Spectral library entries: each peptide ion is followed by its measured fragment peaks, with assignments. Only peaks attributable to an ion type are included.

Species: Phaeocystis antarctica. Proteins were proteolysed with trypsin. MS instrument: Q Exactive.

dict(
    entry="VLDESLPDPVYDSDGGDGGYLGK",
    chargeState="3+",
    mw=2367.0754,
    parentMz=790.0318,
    data={169.133: (95, "PV-CO internal"), 185.092: (25, "PD-CO internal"), 185.165: (68, "a2"), 197.128: (61, "PV internal"), 201.122: (39, "SL internal"), 204.134: (79, "y2"), 213.087: (76, "PD internal"), 245.075: (22, "DE internal"), 279.098: (24, "YD internal"), 310.140: (22, "PDP internal"), 312.155: (47, "DPV internal"), 317.218: (44, "y3"), 475.217: (45, "DPVY internal"), 544.265: (23, "b5"), 594.321: (63, "y6"), 639.339: (26, "b6-H2O"), 657.346: (51, "b6"), 750.343: (23, "y15++"), 766.360: (46, "y8"), 823.384: (100, "y9"), 869.434: (24, "b8"), 938.421: (57, "y10"), 1025.459: (62, "y11"), 1140.481: (65, "y12"), 1303.532: (91, "y13")}
)
Conf.: 99%

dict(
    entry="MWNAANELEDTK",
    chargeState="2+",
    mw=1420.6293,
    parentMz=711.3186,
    data={102.055: (20, "E immonium"), 104.053: (58, "M immonium"), 129.102: (64, "y1-H2O"), 130.086: (19, "y1-NH3"), 147.113: (32, "y1"), 159.091: (40, "W immonium"), 248.160: (25, "y2"), 290.132: (100, "a2"), 318.126: (46, "b2"), 432.168: (17, "b3"), 492.230: (18, "y4"), 605.310: (17, "y5"), 848.399: (18, "y7"), 919.441: (29, "y8"), 990.467: (25, "y9"), 1104.510: (37, "y10")}
)
Conf.: 99%